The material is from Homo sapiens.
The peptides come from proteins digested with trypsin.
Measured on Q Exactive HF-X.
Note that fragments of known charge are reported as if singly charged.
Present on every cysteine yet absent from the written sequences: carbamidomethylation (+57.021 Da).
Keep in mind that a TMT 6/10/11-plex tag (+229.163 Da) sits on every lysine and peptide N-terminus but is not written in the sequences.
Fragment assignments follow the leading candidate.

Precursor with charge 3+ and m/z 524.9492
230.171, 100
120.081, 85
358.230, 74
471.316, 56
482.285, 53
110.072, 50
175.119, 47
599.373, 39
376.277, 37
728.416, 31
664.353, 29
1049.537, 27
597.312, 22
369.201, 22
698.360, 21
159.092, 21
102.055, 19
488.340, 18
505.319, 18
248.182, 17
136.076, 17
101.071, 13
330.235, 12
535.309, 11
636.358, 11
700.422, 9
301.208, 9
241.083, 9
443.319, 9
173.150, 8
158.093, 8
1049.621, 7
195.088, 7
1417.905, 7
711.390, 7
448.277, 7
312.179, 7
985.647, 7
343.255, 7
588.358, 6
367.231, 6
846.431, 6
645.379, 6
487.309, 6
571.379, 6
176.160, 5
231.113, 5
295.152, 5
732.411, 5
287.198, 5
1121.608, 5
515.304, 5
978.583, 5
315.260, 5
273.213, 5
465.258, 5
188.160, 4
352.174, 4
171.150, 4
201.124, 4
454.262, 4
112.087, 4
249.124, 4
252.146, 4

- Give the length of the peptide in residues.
  It contains 11 residues.

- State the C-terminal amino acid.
  R, that is, arginine.

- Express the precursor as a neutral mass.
  (m/z − 1.00728) × 3 = 1571.826 Da.

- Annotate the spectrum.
  175.119  y1
312.179  y2
369.201  y3
482.285  y4
597.312  y5
698.360  y6
358.230  b1
471.316  b2
599.373  b3
728.416  b4
158.093  y1-NH3
295.152  y2-NH3
352.174  y3-NH3
465.258  y4-NH3
711.390  b4-NH3
330.235  a1
443.319  a2
571.379  a3
700.422  a4
195.088  int GH
231.113  int FT-H2O
249.124  int FT
101.071  imm. Q
102.055  imm. E
110.072  imm. H
112.087  imm. R-NH3
120.081  imm. F
230.171  whole tag

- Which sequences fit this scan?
  #1 QLQEFTDLGHR - high, 99%

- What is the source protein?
  Protein phosphatase 1 regulatory subunit 37 (PPP1R37, O75864), residues 98 to 108.